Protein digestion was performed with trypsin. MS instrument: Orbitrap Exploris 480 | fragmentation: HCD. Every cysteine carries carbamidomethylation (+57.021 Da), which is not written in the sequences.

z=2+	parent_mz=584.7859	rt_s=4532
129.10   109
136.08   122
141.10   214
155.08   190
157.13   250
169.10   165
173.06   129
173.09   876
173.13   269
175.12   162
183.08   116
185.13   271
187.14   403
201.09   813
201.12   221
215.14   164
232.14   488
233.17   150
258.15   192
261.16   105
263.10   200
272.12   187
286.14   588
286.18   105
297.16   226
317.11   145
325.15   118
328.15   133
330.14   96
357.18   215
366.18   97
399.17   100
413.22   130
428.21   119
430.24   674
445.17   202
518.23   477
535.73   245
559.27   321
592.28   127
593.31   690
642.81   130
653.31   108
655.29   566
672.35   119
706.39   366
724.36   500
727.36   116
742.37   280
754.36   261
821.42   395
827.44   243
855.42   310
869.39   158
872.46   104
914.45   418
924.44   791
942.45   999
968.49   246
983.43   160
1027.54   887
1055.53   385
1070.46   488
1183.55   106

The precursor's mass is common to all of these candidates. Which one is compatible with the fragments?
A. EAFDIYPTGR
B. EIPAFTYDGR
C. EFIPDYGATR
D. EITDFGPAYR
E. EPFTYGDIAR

Select A (EAFDIYPTGR). Counting the matched b and y ions gives 9 for A, 2 for B, 1 for C, 1 for D and 1 for E.

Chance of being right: 99%
Peak assignments:
ion	m/z
imm(Y)	136.08
a2	173.09
y1	175.12
b2-H2O	183.08
b2	201.09
y2	232.14
y5(2+)	297.16
b3-H2O	330.14
y4-NH3	413.22
y4	430.24
b4-H2O	445.17
y5	593.31
y6	706.39
y7	821.42
y8	968.49
Probably co-isolated: DGLALTLSNDVHGNDGR (3+, m/z 585.29): b2 173.06, b3 286.14, b4 357.18, y5 518.23, y6 655.29, y7 754.36, y8 869.39, y9 983.43, y10 1070.46, y11 1183.55